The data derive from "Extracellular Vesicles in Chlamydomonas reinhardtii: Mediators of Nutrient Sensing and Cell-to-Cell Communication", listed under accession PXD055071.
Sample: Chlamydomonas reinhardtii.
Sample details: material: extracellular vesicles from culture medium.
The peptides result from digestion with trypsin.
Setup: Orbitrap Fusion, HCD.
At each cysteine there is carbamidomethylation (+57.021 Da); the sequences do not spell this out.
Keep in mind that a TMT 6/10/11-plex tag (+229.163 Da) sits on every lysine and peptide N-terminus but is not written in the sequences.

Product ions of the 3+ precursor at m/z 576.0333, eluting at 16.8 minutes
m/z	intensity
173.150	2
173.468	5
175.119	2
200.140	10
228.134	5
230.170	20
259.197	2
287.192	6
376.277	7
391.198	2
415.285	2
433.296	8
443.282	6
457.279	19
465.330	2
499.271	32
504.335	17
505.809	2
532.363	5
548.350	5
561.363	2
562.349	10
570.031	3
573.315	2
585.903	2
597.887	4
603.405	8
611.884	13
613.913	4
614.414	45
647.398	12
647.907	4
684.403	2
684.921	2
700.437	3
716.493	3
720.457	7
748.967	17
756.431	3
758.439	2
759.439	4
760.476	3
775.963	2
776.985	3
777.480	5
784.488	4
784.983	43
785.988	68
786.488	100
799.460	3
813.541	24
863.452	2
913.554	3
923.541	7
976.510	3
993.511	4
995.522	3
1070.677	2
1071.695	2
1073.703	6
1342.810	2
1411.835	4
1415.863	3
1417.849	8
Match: GPDGKPLVAGK
How sure: 99%
Molecular formula: C70[13C]12H139N16[15N]3O20
Explained intensity: 41%
Backbone bonds with an ion: 9 of 10
Ions assigned:
int VAG 228.134
intact tag 230.170
a1 259.197
b1 287.192
y1 376.277
y2-H2O 415.285
y2 433.296
b5^2 457.279
b3 499.271
y3 504.335
b6^2 505.809
b7^2 562.349
p-H2O^3 570.031
y7^2 585.903
y4 603.405
b8^2 611.884
y8^2 614.414
b9^2 647.398
y5 716.493
y10^2 720.457
y6 813.541
b5 913.554